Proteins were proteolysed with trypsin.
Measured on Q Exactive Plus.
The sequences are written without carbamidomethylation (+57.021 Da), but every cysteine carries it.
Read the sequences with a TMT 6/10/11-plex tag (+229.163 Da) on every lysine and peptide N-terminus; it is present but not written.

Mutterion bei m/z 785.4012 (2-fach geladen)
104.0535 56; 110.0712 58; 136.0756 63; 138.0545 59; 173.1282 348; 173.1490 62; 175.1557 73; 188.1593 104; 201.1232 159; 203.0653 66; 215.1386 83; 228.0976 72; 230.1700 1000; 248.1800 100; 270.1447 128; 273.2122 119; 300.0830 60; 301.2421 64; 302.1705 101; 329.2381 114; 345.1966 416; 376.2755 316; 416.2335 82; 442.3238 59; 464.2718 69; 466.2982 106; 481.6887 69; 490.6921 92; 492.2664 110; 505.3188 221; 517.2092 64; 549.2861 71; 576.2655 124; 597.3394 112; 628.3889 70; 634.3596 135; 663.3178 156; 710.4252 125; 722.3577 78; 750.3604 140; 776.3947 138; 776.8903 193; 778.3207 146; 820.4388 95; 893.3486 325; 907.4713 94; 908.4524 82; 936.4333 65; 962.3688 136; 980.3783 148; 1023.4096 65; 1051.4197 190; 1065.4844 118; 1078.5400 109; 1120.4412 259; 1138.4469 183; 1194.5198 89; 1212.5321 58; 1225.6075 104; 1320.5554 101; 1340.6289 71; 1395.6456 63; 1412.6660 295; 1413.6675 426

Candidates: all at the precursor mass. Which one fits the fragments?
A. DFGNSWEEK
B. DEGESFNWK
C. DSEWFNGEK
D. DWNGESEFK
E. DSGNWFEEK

Choose A, DFGNSWEEK.

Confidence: confident, 99%
Annotated peaks:
230.1700,intact tag
345.1966,b1
376.2755,y1
464.2718,a2
492.2664,b2
505.3188,y2
549.2861,b3
634.3596,y3
750.3604,b5
776.3947,precursor-H2O++
776.8903,precursor-NH3++
820.4388,y4
907.4713,y5
936.4333,b6
1065.4844,b7
1078.5400,y7
1194.5198,b8
1225.6075,y8